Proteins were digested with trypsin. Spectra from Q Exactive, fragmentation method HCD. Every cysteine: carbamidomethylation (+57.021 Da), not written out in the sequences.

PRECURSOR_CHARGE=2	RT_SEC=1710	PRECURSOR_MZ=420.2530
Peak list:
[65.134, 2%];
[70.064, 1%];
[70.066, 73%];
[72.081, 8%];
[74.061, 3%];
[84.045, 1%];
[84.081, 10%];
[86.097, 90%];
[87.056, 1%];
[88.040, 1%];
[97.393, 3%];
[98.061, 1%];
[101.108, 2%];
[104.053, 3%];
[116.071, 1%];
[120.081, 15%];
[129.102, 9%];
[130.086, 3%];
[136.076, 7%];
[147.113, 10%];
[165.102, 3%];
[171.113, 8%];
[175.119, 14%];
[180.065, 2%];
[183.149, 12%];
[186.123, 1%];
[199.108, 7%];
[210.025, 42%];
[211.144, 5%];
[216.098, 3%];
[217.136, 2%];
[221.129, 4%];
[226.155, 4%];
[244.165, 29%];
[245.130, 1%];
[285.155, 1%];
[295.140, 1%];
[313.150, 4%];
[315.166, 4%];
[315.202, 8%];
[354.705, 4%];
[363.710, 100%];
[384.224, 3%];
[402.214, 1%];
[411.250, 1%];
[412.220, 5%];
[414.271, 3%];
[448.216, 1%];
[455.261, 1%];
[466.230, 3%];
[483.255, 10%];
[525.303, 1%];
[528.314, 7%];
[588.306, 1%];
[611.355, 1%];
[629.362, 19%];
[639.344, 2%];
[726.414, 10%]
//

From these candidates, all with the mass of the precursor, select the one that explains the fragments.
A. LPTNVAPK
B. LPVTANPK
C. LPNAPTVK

Candidate A, LPTNVAPK. Looking at matched b and y ions, we get 10 for A, 6 for B and 5 for C.

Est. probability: 99%
Peaks accounted for: {"70.066": "Imm-P", "72.081": "Imm-V", "74.061": "Imm-T", "84.081": "Imm-K-NH3", "86.097": "Imm-L/I", "87.056": "Imm-N", "101.108": "Imm-K", "129.102": "y1-H2O", "130.086": "y1-NH3", "147.113": "y1", "171.113": "int. VA", "183.149": "a2", "199.108": "int. PT", "211.144": "b2", "216.098": "int. TN", "226.155": "y2-H2O", "244.165": "y2", "285.155": "int. NVA", "295.140": "int. PTN-H2O", "313.150": "int. PTN", "315.166": "int. TNV", "315.202": "y3", "354.705": "y7-H2O++", "363.710": "y7++", "411.250": "precursor-H2O++", "412.220": "int. PTNV", "414.271": "y4", "483.255": "int. PTNVA", "525.303": "b5", "528.314": "y5", "611.355": "y6-H2O", "629.362": "y6", "726.414": "y7"}